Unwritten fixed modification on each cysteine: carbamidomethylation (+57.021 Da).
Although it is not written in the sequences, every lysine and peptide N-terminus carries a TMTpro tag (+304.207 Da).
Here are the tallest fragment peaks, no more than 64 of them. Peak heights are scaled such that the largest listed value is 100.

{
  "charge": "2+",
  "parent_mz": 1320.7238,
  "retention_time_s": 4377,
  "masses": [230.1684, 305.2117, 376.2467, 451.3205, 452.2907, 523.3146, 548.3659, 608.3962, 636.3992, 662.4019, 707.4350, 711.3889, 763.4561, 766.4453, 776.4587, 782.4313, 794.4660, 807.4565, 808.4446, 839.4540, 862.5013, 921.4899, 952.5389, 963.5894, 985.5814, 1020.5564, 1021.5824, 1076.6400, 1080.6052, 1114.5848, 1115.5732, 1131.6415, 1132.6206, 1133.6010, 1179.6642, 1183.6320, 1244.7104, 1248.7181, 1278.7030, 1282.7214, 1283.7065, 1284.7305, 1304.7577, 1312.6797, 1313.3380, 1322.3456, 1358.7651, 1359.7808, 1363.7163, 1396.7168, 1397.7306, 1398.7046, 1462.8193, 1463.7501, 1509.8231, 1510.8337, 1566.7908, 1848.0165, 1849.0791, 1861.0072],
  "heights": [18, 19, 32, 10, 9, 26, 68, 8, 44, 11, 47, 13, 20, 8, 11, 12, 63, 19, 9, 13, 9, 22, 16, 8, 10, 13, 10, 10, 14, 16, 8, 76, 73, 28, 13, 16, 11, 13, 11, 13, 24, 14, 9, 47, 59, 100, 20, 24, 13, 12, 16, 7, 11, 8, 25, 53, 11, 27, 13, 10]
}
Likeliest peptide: AFLASPEYVNLPINGNGKQ (0.98)
Mods: only the fixed ones; Calculated monoisotopic mass: 2639.4568 Da; Precursor mass error: -9.0 ppm; Backbone bonds with an ion: 12 of 18; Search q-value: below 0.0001; Protein's organism: Homo sapiens; Order not fixed by the main ion series: P6-E7, P12-I13, G15-Q19
Marked peaks: 305.21 -> intact tag | 376.25 -> b1 | 523.31 -> b2 | 608.40 -> a3 | 636.40 -> b3 | 707.44 -> b4 | 776.46 -> b5-H2O | 794.47 -> b5 | 807.46 -> y5 | 921.49 -> y6 | 1020.56 -> b7 | 1131.64 -> y8 | 1183.63 -> b8 | 1244.71 -> y9 | 1282.72 -> b9 | 1358.77 -> y10 | 1396.72 -> b10 | 1397.73 -> b10 isotope | 1509.82 -> b11

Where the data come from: Species in the dataset: Homo sapiens and Bos taurus. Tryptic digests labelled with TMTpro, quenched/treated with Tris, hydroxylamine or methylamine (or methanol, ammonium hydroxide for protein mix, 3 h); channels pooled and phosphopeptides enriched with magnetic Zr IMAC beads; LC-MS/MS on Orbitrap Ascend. Enzyme used for proteolysis: trypsin. The mass spectrometer used was Orbitrap Ascend, with HCD as the fragmentation method.